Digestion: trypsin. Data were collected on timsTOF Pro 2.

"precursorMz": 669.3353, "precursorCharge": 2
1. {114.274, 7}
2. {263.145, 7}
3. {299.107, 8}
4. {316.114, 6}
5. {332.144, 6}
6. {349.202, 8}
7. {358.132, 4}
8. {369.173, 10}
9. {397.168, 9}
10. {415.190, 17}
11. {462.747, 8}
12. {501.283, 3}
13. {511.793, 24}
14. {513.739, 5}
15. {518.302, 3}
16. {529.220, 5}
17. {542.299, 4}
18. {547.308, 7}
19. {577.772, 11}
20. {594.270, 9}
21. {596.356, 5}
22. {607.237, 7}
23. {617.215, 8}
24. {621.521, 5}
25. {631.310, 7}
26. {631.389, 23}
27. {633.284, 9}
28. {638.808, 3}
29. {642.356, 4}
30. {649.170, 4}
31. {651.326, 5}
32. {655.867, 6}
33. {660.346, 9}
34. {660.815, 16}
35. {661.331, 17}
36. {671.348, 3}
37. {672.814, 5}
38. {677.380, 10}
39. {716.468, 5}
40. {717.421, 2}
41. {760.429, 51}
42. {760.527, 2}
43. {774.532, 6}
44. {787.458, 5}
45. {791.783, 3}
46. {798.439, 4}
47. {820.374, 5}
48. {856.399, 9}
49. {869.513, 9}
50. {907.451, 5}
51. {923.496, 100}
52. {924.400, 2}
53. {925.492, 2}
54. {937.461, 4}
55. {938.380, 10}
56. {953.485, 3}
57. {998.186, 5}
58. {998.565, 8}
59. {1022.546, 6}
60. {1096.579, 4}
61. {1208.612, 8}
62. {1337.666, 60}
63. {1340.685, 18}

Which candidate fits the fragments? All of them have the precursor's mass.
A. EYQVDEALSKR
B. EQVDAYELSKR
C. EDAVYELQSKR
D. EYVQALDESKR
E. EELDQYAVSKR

The answer is C, EDAVYELQSKR.

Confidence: 0.99
Marked peaks:
316.114  b3
397.168  b4-H2O
415.190  b4
501.283  y4-NH3
511.793  y8²⁺
518.302  y4
547.308  y9²⁺
631.389  y5
660.346  prec-H2O²⁺
660.815  prec-NH3²⁺
760.429  y6
820.374  b7
923.496  y7
1022.546  y8
1208.612  y10
1337.666  prec